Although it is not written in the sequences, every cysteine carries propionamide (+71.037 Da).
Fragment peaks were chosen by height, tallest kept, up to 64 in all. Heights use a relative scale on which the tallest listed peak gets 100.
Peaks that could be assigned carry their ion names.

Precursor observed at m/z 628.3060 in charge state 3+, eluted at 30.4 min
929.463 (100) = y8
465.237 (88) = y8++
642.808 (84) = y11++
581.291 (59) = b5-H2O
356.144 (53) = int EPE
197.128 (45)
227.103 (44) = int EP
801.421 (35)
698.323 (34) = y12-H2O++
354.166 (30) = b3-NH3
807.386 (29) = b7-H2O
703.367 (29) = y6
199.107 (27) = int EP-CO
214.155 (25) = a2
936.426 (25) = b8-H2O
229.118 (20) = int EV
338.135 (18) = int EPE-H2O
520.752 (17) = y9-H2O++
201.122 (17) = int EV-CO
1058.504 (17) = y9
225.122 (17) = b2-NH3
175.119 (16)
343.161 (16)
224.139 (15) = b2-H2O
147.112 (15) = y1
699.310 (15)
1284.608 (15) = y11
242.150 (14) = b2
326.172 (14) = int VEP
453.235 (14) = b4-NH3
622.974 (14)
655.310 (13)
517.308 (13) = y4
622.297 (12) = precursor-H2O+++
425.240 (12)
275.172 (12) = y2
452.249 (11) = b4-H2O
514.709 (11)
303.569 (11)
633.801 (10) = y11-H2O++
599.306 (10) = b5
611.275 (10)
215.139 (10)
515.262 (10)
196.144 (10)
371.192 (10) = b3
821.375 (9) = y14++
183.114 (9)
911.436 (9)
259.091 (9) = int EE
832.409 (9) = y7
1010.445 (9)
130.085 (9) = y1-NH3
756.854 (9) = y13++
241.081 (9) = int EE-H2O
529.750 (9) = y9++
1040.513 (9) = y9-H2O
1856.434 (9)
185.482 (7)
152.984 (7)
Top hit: QLEVEPEEPEGENKQK, near certain, 99%
Molecular formula: C79H127N21O32
Error: +0.3 ppm
Explained intensity: 78%
Cleavages seen: 10 of 15
Protein: Lon protease homolog, mitochondrial (LONP1, Q59HJ6)
Protein's organism: Bos taurus
Neutral mass: 1881.896 Da
Order taken from the database: Q1-L2, V4-E5, P6-E7, G11-E12, N13-K14

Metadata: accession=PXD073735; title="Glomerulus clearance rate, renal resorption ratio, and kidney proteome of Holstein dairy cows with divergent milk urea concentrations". Species of origin: Bos taurus. Sample details: strain: German Holstein; material: kidney cortex and medulla; medium: total mixed ration, 15% crude protein. The enzyme used for digestion was trypsin. Acquisition was done on Q Exactive HF.